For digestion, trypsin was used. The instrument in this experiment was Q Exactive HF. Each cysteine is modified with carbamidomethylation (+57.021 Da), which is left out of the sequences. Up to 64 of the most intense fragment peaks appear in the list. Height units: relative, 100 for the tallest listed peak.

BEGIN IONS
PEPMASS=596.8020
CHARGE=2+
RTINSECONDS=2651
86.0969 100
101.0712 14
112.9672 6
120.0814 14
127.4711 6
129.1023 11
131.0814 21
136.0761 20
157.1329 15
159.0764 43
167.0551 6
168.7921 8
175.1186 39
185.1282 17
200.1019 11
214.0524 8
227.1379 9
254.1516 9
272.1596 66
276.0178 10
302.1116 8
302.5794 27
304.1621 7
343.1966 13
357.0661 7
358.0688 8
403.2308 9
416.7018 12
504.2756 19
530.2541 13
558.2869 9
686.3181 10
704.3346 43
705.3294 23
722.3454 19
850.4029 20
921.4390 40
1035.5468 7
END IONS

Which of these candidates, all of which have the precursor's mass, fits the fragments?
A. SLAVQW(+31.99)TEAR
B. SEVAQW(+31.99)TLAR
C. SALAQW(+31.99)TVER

Answer C: SALAQW(+31.99)TVER. Matched ions (b and y): 3 for A, 1 for B and 10 for C.

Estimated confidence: 90%
Ions assigned: y1+ +R (175.12) | y2+ +E (304.16) | y3+ +V (403.23) | y4+ +T (504.28) | y5+ +W(+31.99) (722.35) | y6+ +Q (850.40) | y7+ +A (921.44) | b2+ +SA (159.08) | b3+ +L (272.16) | b4+ +A (343.20) | y5-H2O+ (704.33) | y6-H2O++ (416.70) | b3-H2O+ (254.15) | a2+ (131.08) | internal AL-CO (157.13) | internal AL (185.13) | internal AQ (200.10) | L/I immonium (86.10) | Q immonium (101.07)